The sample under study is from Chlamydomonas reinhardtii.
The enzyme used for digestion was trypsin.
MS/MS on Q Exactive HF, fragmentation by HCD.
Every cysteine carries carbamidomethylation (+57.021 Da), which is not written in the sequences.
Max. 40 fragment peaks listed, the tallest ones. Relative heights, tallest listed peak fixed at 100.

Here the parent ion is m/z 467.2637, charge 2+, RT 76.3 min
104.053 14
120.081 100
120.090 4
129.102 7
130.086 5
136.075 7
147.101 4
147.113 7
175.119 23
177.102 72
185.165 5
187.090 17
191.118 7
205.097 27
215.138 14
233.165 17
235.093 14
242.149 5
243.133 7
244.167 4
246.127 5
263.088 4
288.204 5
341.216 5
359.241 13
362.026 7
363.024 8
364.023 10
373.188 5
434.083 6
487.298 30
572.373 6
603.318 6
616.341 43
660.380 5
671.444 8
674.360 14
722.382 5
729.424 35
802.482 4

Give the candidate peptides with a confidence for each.
GFLEQALR
P(correct): 99%

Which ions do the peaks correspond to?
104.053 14 none
120.081 100 Imm-F
120.090 4 none
129.102 7 none
130.086 5 none
136.075 7 none
147.101 4 none
147.113 7 none
175.119 23 y(1)
177.102 72 a(2)
185.165 5 none
187.090 17 none
191.118 7 none
205.097 27 b(2)
215.138 14 internal LE-28
233.165 17 none
235.093 14 none
242.149 5 none
243.133 7 internal LE
244.167 4 none
246.127 5 none
263.088 4 none
288.204 5 y(2)
341.216 5 none
359.241 13 y(3)
362.026 7 none
363.024 8 none
364.023 10 none
373.188 5 none
434.083 6 none
487.298 30 y(4)
572.373 6 none
603.318 6 none
616.341 43 y(5)
660.380 5 none
671.444 8 none
674.360 14 none
722.382 5 none
729.424 35 y(6)
802.482 4 none

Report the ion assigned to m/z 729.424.
m/z: 729.424 | Ion: y(6) | Description: the last 6 residues (LEQALR), charge 1+

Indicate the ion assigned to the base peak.
The annotation at m/z 120.081 is Imm-F, which stands for the immonium ion of phenylalanine.

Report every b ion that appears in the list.
b2.

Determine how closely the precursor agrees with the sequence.
That is an error of +5.2 ppm, since the calculated m/z is 467.2613.